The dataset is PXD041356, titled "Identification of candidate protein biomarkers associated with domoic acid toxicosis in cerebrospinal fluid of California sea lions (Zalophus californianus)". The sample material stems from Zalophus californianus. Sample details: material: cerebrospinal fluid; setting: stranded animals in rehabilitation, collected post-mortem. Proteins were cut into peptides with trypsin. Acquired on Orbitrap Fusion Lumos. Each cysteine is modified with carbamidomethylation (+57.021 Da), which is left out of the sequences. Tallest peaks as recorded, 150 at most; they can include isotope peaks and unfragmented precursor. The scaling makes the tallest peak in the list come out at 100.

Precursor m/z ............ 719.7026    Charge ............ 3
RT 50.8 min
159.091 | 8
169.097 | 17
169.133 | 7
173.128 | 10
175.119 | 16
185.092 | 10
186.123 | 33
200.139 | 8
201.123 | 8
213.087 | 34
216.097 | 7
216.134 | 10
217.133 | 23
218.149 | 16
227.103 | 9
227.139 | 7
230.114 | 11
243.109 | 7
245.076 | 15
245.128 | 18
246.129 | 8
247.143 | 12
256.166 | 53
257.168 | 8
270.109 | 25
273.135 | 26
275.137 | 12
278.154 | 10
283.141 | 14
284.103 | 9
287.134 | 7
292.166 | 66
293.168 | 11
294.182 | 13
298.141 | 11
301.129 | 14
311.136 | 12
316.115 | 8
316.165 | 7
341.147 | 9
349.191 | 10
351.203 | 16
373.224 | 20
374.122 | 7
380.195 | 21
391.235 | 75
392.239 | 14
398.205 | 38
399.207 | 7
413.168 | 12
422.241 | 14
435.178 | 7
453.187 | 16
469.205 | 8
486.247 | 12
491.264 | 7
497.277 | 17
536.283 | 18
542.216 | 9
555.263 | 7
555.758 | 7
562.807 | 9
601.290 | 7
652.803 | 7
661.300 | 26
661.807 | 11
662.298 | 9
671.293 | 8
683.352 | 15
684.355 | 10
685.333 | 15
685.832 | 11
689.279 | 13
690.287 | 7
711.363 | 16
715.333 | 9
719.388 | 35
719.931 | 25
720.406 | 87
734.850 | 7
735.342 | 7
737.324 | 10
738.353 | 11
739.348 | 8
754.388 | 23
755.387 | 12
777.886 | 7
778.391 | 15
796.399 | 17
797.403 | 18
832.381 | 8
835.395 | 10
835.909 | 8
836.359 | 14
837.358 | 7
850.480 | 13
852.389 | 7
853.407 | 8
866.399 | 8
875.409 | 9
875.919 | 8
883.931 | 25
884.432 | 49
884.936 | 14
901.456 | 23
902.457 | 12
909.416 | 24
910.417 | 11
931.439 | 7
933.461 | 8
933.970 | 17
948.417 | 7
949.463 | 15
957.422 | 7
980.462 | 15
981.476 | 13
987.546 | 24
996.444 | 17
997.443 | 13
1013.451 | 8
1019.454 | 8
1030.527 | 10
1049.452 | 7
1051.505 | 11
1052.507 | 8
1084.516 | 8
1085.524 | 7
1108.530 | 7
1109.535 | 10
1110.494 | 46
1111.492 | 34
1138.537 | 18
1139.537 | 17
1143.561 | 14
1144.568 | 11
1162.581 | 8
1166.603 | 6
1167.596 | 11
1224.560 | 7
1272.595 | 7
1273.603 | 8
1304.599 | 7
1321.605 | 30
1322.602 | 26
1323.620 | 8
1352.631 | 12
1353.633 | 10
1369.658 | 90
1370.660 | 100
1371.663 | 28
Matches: {"YKVPDGKPENQFAFNAGFK": 0.99}
Mods: none; Calculated mass: 2156.0691 Da; Error: +7.8 ppm; Matched intensity: 37%; Order not fixed by the main ion series: Y1-K2, G6-K7, N10-Q11, F18-K19
Peaks accounted for: internal NAG at 243.109, internal PDG at 270.109, b2-17 at 275.137, b2 at 292.166, b2 iso1 at 293.168, y2 at 294.182, internal PEN at 341.147, y3 at 351.203, b3-18 at 373.224, b3 at 391.235, b3 iso1 at 392.239, internal PDGK at 398.205, internal PDGK iso1 at 399.207, y4 at 422.241, internal PENQ at 469.205, y5 at 536.283, y6 at 683.352, y6 iso1 at 684.355, y12^2+ at 685.333, y12^2+ iso1 at 685.832, y7 at 754.388, y7 iso1 at 755.387, y14^2+ at 777.886, y15^2+ at 835.395, y16-17^2+ at 875.409, y16^2+ at 883.931, y8-17 at 884.432, y8 at 901.456, y8 iso1 at 902.457, y17^2+ at 933.461, y17^2+ iso1 at 933.970, y10 at 1143.561, y10 iso1 at 1144.568, y11 at 1272.595, y11 iso1 at 1273.603, y12-17 at 1352.631, y12-17 iso1 at 1353.633, y12 at 1369.658, y12 iso1 at 1370.660, y12 iso2 at 1371.663
Probable co-eluting peptide: EWHHFLVVNMK [z=2] - y2 at 278.154, b3 at 453.187, y4 at 491.264, b7 at 949.463, y8 at 987.546, b9 at 1162.581